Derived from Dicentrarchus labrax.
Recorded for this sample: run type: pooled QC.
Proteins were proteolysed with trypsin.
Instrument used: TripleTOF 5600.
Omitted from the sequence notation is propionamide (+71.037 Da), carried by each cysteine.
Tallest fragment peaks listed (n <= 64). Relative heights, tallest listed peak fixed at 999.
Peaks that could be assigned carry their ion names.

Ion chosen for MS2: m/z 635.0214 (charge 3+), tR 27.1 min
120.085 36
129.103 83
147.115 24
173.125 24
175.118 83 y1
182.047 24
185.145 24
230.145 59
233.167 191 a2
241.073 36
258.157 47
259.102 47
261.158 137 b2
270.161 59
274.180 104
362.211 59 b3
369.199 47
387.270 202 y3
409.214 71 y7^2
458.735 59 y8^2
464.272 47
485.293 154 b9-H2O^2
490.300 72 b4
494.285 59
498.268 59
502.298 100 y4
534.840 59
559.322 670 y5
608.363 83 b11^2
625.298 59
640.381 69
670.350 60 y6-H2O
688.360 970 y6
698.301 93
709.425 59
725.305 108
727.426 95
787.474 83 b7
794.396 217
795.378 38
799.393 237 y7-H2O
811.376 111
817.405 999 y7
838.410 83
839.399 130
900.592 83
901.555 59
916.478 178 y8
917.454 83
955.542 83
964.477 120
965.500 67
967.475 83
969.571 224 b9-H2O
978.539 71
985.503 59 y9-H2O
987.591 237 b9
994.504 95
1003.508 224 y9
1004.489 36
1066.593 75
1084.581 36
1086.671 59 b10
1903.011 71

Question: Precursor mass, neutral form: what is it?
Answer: 1902.042 Da; that is (m/z − 1.00728) times 3.

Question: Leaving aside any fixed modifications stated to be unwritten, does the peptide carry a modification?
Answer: No, none.

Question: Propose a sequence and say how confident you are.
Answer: {"FLTKPLSLSVEEGDLVR": "99%"}

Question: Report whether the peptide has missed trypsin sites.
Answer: It has none.

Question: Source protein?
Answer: Titin (A0A8P4FY84), residues 25348 to 25364.